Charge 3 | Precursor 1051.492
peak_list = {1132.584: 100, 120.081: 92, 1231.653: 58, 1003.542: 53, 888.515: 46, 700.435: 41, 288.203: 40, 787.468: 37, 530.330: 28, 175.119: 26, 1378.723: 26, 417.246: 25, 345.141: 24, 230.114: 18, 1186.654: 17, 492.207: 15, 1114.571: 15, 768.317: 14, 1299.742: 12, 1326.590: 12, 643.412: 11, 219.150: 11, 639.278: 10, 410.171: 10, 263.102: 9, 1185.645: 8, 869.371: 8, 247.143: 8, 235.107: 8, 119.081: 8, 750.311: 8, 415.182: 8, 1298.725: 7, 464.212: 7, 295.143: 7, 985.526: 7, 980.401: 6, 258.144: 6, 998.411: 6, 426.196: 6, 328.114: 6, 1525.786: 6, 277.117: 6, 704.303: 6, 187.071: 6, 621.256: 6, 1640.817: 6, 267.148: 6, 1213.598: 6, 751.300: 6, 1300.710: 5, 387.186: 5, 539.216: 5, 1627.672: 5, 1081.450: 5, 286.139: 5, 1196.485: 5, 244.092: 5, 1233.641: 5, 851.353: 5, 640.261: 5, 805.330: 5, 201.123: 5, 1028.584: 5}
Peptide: TQDFFETETNLGEDFFVEDTSGLLELR - very strong, 99%
Protein match: V-type proton ATPase 116 kDa subunit a 4 (Atp6v0a4, Q920R6)
Residues: 134-160
Precursor neutral mass: 3151.454 Da
Ions assigned:
mz,ion
120.081,imm. F
175.119,y1
187.071,internal GE
219.150,internal FV-CO
230.114,b2
235.107,internal DF-CO
244.092,internal QD
247.143,internal FV
258.144,internal SGL
263.102,internal DF
267.148,internal FF-CO
277.117,internal FE
288.203,y2
295.143,internal FF
328.114,b3-NH3
345.141,b3
410.171,internal DFF
415.182,internal LGED
417.246,y3
464.212,a4
492.207,b4
530.330,y4
539.216,internal DFFE
639.278,b5
643.412,y5
700.435,y6
750.311,b6-H2O
751.300,b6-NH3
768.317,b6
787.468,y7
851.353,b7-H2O
869.371,b7
888.515,y8
980.401,b8-H2O
985.526,y9-H2O
998.411,b8
1003.542,y9
1081.450,b9-H2O
1114.571,y10-H2O
1132.584,y10
1196.485,b10-NH3
1231.653,y11
1326.590,b11
1378.723,y12
1525.786,y13
1627.672,b14
1640.817,y14

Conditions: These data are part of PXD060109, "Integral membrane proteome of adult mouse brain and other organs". Species sampled: Mus musculus. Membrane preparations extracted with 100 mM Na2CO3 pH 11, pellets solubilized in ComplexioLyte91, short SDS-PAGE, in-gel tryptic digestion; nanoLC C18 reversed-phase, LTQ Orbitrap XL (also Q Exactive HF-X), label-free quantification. The sample: genotype: wild type; material: kidney; extract: integral membrane fraction (carbonate-extracted); time: adult. Cleavage enzyme: trypsin.